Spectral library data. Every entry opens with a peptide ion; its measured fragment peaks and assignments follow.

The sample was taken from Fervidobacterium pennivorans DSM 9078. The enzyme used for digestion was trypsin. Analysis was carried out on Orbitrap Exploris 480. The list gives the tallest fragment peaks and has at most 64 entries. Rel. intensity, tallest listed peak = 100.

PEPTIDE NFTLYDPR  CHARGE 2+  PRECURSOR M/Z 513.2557
#1 120.0806=15 imm. F
#2 129.1021=6
#3 130.0652=3
#4 130.0862=2
#5 136.0756=4 imm. Y
#6 147.1126=3
#7 156.1133=2
#8 157.1093=1 y1-H2O+
#9 157.1333=6
#10 158.0921=4 y1-NH3+
#11 159.0914=1
#12 175.0868=2
#13 175.1187=34 y1+
#14 185.1288=1
#15 185.1646=2
#16 187.1436=3
#17 199.1074=3
#18 201.1230=4
#19 213.0866=1
#20 213.1596=1
#21 215.1391=2
#22 217.0984=2
#23 217.1333=1
#24 226.5584=2
#25 227.1024=15
#26 228.1699=2
#27 234.1232=10 a2+
#28 245.0918=1 b2-NH3+
#29 255.1446=3 y2-NH3+
#30 262.1180=3 b2+
#31 271.1762=11
#32 272.1714=37 y2+
#33 284.1276=1
#34 288.2025=100
#35 340.1865=7
#36 345.1541=3 b3-H2O+
#37 357.2136=2
#38 363.1633=1 b3+
#39 382.2088=2
#40 400.2208=1
#41 421.7343=6
#42 454.2676=2
#43 478.2778=2
#44 479.2599=2
#45 480.2445=2
#46 496.2888=5
#47 497.2709=26
#48 550.2634=1 y4+
#49 597.2854=2
#50 630.3789=2
#51 663.3450=2 y5+
#52 745.4064=4
#53 764.3927=6 y6+
#54 842.4605=4
#55 921.4437=1
Est. probability: 98%

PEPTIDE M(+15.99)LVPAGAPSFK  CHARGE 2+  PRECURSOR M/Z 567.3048
#1 120.0809=44 imm. F
#2 129.0658=8
#3 129.1021=51 y1-H2O+
#4 130.0862=11 y1-NH3+
#5 133.0428=25
#6 136.0757=52
#7 141.1028=16
#8 147.1131=15 y1+
#9 157.1340=6
#10 159.0916=11
#11 167.0819=6
#12 169.1338=9
#13 175.1190=26
#14 181.0608=11
#15 185.1649=21
#16 187.1075=25
#17 197.1287=14 b2-CH4SO+
#18 217.1336=7
#19 219.1135=10
#20 226.1188=8 int PAG
#21 226.5585=75
#22 229.1551=11
#23 233.1320=39 a2+
#24 246.1268=8
#25 247.1072=9
#26 261.0912=8
#27 261.1262=68 b2+
#28 267.1512=11
#29 268.1649=13 int VPA
#30 272.0698=19
#31 272.1717=20
#32 276.0998=10
#33 283.1115=15
#34 295.1454=7
#35 296.1066=15
#36 296.1970=28 b3-CH4SO+
#37 297.1553=10 int PAGA
#38 299.1062=18
#39 300.1561=9
#40 323.1721=8
#41 360.1946=59 b3+
#42 387.7092=9 y8++
#43 391.2008=10
#44 402.2131=15
#45 419.2396=36
#46 424.1494=10
#47 439.1276=14
#48 460.2496=8 y4-H2O+
#49 478.2686=41 y4+
#50 529.3156=7
#51 549.2906=9
#52 586.3892=8
#53 606.3210=14 y6+
#54 628.3077=7
#55 645.3327=62
#56 676.3805=10
#57 677.3651=14 y7+
#58 774.4141=100 y8+
#59 808.3922=12
#60 822.3936=13
#61 839.4355=15
#62 873.4784=11 y9+
#63 919.4616=12
#64 920.4767=10
Est. probability: 99%

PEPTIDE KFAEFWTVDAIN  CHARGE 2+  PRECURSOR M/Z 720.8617
#1 120.0805=31 imm. F
#2 129.1021=28
#3 130.0649=18
#4 133.0607=100 y1+
#5 136.0758=12
#6 147.1129=4
#7 157.1337=9 int AI-CO
#8 159.0766=5 int DA-CO
#9 159.0920=14 imm. W
#10 173.1282=7 int TV-CO
#11 183.1489=5
#12 185.1280=8 int AI
#13 185.1646=8
#14 187.0712=7 int DA
#15 199.1805=5
#16 201.1236=8 int TV
#17 211.1446=4
#18 213.1588=4
#19 215.1014=10 int VD
#20 215.1390=5
#21 219.1126=5 int FA
#22 226.5325=7
#23 226.5635=21
#24 227.1757=7
#25 229.1182=7 y2-NH3+
#26 235.1193=5
#27 246.1455=23 y2+
#28 277.1193=4 int EF
#29 286.1407=6 int VDA
#30 300.1564=7 y3-NH3+
#31 316.1490=13 int TVD
#32 334.1549=5 int FW
#33 347.2074=4 b3+
#34 348.1553=7 int FAE
#35 374.2440=6
#36 387.1878=9 int TVDA
#37 476.2510=11 b4+
#38 496.2538=4 b8-H2O++
#39 502.2332=6
#40 554.2655=4 b9-NH3++
#41 573.2657=4
#42 623.3175=14 b5+
#43 624.3109=5
#44 662.3242=4
#45 763.3730=6
#46 781.3944=8
#47 809.3953=25 b6+
#48 811.4715=8
#49 892.4348=16 b7-H2O+
#50 910.4369=24 b7+
#51 977.4587=4
#52 991.4975=4 b8-H2O+
#53 1009.5024=13 b8+
#54 1010.5180=7
#55 1048.4983=4
#56 1049.5072=4
#57 1106.5308=4 b9-H2O+
#58 1124.5370=36 b9+
#59 1160.5320=5
#60 1167.5841=5 a10+
#61 1177.5642=10 b10-H2O+
#62 1195.5767=37 b10+
#63 1308.6443=4
#64 1309.6648=4
Est. probability: 99%

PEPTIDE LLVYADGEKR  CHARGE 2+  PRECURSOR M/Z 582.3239
#1 120.0807=23
#2 129.1021=38
#3 130.0864=5
#4 136.0755=100 imm. Y
#5 143.1181=3
#6 147.0437=4
#7 147.1127=11
#8 175.1191=7 y1+
#9 181.0612=2
#10 181.0969=40
#11 185.1643=4
#12 191.1178=11
#13 199.1803=21 a2+
#14 201.1230=4
#15 207.1126=5
#16 219.1126=7
#17 226.5415=5
#18 227.1751=23 b2+
#19 231.1148=6
#20 235.1441=5
#21 242.1860=8
#22 249.1234=4
#23 249.1596=4
#24 257.1977=4
#25 258.0769=3
#26 263.1375=3
#27 264.1349=4
#28 275.1019=10
#29 275.2073=10
#30 277.1547=8
#31 292.1288=48
#32 303.2136=5 y2+
#33 326.2443=3 b3+
#34 348.1521=3
#35 353.2180=5
#36 367.2347=4
#37 371.2283=5
#38 388.2908=6
#39 405.2120=7
#40 419.7052=5 y7++
#41 466.3006=3
#42 469.2395=4 y8++
#43 484.3133=6
#44 489.2764=9 y4+
#45 491.3291=4
#46 491.8218=6
#47 564.3452=3
#48 588.4074=11
#49 589.4302=2
#50 604.3046=5 y5+
#51 675.3412=15 y6+
#52 687.4766=10
#53 758.5129=23
#54 771.4235=4
#55 774.4427=3
#56 815.4242=14
#57 838.4041=27 y7+
#58 871.5964=46
#59 873.6163=6
#60 937.4722=20 y8+
#61 943.5195=5
#62 982.6295=6
#63 999.6632=3
#64 1071.6161=3
Est. probability: 99%

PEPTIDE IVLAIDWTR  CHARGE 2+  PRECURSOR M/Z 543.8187
#1 120.0808=14
#2 129.0656=3
#3 129.1024=15
#4 133.0433=8
#5 133.0608=4
#6 136.0756=16
#7 143.1176=3
#8 147.1120=5
#9 148.9929=2
#10 151.6866=2
#11 155.0813=10
#12 157.1337=8 int LA-CO
#13 158.0926=3 y1-NH3+
#14 159.0762=4
#15 159.0927=3 imm. W
#16 169.1340=5
#17 171.1133=4
#18 175.1189=24 y1+
#19 183.1493=3
#20 185.1289=10 int LA
#21 185.1647=87 a2+
#22 187.1435=3
#23 191.1175=3
#24 197.1288=11
#25 201.1224=3
#26 213.1597=57 b2+
#27 225.1226=7
#28 226.5368=19
#29 226.5686=18
#30 232.1121=4
#31 233.1316=12
#32 259.1404=4 y2-NH3+
#33 260.1070=2
#34 276.1655=4 y2+
#35 284.1974=4 int VLA
#36 290.0813=3
#37 326.2448=6 b3+
#38 343.1622=3
#39 354.1693=5
#40 361.1835=21
#41 371.1972=3
#42 392.0950=2
#43 397.2823=3 b4+
#44 404.2134=4
#45 405.2096=3
#46 407.2242=3
#47 423.1888=5
#48 424.1767=3
#49 445.2230=3 y3-NH3+
#50 462.2454=32 y3+
#51 474.2677=27
#52 573.3353=12
#53 574.3313=3
#54 577.2732=21 y4+
#55 690.3535=28 y5+
#56 728.4448=3
#57 733.3602=11
#58 761.3920=51 y6+
#59 825.5262=11
#60 862.4113=3
#61 874.4778=100 y7+
#62 973.5424=13 y8+
#63 987.4008=5
#64 988.3961=5
Est. probability: 99%